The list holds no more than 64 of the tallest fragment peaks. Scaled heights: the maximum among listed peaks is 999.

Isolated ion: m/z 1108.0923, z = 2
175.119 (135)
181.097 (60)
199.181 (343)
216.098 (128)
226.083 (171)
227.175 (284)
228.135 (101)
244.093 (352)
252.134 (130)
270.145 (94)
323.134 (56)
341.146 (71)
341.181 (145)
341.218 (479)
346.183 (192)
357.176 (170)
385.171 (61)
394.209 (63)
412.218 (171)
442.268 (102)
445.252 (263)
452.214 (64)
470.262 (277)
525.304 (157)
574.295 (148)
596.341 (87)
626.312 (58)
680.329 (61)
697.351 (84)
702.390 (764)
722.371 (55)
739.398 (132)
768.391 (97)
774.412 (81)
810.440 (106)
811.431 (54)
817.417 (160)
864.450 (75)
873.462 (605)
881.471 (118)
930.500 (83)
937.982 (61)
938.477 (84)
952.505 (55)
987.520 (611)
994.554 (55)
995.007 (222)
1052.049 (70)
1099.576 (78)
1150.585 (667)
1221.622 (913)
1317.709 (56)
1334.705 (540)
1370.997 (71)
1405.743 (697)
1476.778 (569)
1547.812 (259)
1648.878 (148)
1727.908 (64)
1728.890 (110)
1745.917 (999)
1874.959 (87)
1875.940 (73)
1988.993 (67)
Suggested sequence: IINEPTAAALAYGLDKEVGNR (99%)
PTMs: none
Molecular formula: C97H159N27O32
Error: +2.5 ppm
Explained intensity: 92%
Bond coverage: 18 of 20
Observed mass: 2214.170 Da
Marked peaks:
175.12 y1
346.18 y3
445.25 y4
574.30 y5
702.39 y6
817.42 y7
930.50 y8
987.52 y9
1150.59 y10
1221.62 y11
1334.71 y12
1405.74 y13
1476.78 y14
1547.81 y15
774.41 y15++
1648.88 y16
1745.92 y17
873.46 y17++
1874.96 y18
937.98 y18++
1988.99 y19
995.01 y19++
227.18 b2
341.22 b3
470.26 b4
739.40 b7
810.44 b8
881.47 b9
994.55 b10
1727.91 y17-H2O
1728.89 y17-NH3
722.37 b7-NH3
864.45 b9-NH3
199.18 a2
442.27 a4
1099.58 parent-NH3++
216.10 int(NE-CO)
226.08 int(NE-H2O)
228.14 int(IN)
244.09 int(NE)
252.13 int(PTA-H2O)
270.15 int(PTA)
323.13 int(NEP-H2O)
341.15 int(NEP)
341.18 int(PTAA)
357.18 int(INE)
412.22 int(PTAAA)
525.30 int(PTAAAL)
938.48 y18++ isotope

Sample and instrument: Organism: Salmonella enterica subsp. enterica serovar Cerro. Cleavage enzyme: trypsin. Mass spectrometer used: Q Exactive.